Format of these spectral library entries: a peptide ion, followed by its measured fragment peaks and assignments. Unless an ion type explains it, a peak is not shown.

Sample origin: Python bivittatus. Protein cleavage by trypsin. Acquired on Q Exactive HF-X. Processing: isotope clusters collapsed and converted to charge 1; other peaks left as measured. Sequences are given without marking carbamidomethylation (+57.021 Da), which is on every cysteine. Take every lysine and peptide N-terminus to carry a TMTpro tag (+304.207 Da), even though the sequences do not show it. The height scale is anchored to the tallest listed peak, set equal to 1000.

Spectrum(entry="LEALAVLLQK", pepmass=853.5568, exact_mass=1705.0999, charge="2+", mz=[305.2148, 355.2341, 390.3038, 418.2984, 451.3197, 519.3461, 547.3413, 561.3693, 562.3541, 579.3790, 590.3842, 618.3769, 692.4617, 703.4702, 731.4617, 802.4995, 805.5458, 845.0432, 901.5676, 904.6167, 975.6540, 1014.6517, 1088.7352, 1127.7366, 1159.7740, 1255.7932, 1288.8165, 1706.1064], height=[148, 18, 54, 228, 331, 20, 179, 25, 39, 173, 36, 256, 180, 20, 312, 428, 226, 20, 509, 138, 196, 331, 54, 104, 43, 52, 68, 1000], ann=["tag ion", "int LLQ", "a1+", "b1+", "y1+", "a2+", "b2+", "y2-H2O+", "y2-NH3+", "y2+", "a3+", "b3+", "y3+", "a4+", "b4+", "b5+", "y4+", "p-NH3++", "b6+", "y5+", "y6+", "b7+", "y7+", "b8+", "y8+", "b9+", "y9+", "p+"])
Assignment confidence: very high

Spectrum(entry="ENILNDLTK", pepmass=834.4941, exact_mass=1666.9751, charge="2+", mz=[305.2146, 406.2622, 434.2574, 451.3203, 520.3061, 548.3010, 552.3679, 633.3900, 661.3843, 665.4520, 746.4750, 774.4683, 780.4794, 825.4916, 888.5107, 894.5249, 986.5154, 1003.5385, 1007.6072, 1116.6235, 1120.6921, 1217.6718, 1234.7382, 1667.9824], height=[287, 44, 184, 406, 28, 232, 174, 134, 275, 241, 24, 209, 119, 20, 105, 174, 19, 344, 142, 101, 40, 83, 60, 1000], ann=["tag ion", "a1+", "b1+", "y1+", "a2+", "b2+", "y2+", "a3+", "b3+", "y3+", "a4+", "b4+", "y4+", "p-H2O++", "b5+", "y5+", "b6-NH3+", "b6+", "y6+", "b7+", "y7+", "b8+", "y8+", "p+"])
Assignment confidence: very high